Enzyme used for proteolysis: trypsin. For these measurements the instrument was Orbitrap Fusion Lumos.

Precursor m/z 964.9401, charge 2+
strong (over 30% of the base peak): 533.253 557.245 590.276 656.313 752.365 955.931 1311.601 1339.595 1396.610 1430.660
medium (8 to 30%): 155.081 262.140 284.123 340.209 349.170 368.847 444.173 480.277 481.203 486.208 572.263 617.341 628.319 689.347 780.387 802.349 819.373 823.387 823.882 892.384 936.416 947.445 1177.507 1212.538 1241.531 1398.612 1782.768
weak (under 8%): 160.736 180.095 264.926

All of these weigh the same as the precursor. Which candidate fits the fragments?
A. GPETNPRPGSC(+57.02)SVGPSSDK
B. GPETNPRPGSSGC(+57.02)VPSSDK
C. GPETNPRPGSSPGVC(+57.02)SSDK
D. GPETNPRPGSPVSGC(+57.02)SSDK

Answer: A
Ion matches (b and y): 15 for A, 12 for B, 10 for C and 10 for D.

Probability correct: 99%
Assignments: 262.14 (y(2)); 349.17 (y(3)); 533.25 (y(5)); 590.28 (y(6)); 689.35 (y(7)); 936.42 (y(9)); 1177.51 (y(12)); 1430.66 (y(14)); 823.39 (y(16)++); 155.08 (b(2)); 284.12 (b(3)); 752.37 (b(7)); 1339.60 (b(13)); 1396.61 (b(14)); 1782.77 (b(18)); 572.26 (y(6)-H2O); 481.20 (b(5)-H2O); 1311.60 (a(13)); 955.93 (prec-H2O++); 823.88 (y(16)++ isotope)